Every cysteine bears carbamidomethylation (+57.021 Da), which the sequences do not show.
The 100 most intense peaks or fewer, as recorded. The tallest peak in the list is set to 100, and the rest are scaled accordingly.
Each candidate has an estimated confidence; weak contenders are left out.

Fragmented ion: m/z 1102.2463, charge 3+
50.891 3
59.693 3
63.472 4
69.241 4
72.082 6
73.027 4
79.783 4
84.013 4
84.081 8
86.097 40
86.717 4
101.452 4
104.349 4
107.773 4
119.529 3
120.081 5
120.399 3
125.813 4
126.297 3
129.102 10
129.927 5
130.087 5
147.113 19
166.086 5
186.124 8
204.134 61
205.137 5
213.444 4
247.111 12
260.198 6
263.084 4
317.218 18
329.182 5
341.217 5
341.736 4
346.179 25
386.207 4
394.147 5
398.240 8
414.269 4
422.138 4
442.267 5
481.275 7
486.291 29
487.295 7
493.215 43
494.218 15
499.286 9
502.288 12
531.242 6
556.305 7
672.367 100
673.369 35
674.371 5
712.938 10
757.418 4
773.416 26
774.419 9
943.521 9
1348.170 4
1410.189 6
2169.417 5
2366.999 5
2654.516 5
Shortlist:
#1 VM[Oxidation]VM[Oxidation]PNLYGDILSDLSAGLIGGLGLTPSGNIGK (confidence 90%)
Modified residues: oxidation on M2 and oxidation on M4
Calculated mass: 3303.7095 Da
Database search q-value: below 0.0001
From protein: Isocitrate dehydrogenase [NAD] subunit 2, mitochondrial (CNAG_07363, J9VGW8)
Observed mass: 3303.717 Da
Marked peaks:
72.082: V immonium
84.081: K-NH3 immonium
86.097: L/I immonium
129.102: y_1-H2O
130.087: y_1-NH3
147.113: y_1
186.124: y_2-H2O
204.134: y_2
205.137: y_2+i
247.111: b_2
317.218: y_3
329.182: internal LSAG
341.217: internal GLIG
346.179: b_3
394.147: internal M[Oxidation]VM[Oxidation]
493.215: b_4
494.218: b_4+i
672.367: y_7
673.369: y_7+i
674.371: y_7+2i
773.416: y_8
774.419: y_8+i
943.521: y_10

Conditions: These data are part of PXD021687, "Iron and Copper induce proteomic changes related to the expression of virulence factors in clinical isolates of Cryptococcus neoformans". The sample derives from Cryptococcus neoformans VNI. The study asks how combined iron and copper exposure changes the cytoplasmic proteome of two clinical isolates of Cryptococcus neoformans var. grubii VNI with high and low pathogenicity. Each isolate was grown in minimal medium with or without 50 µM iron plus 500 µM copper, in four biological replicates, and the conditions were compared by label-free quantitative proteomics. Conditions of this sample: strain: clinical isolate 2807 (VNI); material: cytoplasmic protein extract of yeast cells; medium: minimal medium. The proteins had been digested by trypsin. MS instrument: Q Exactive HF.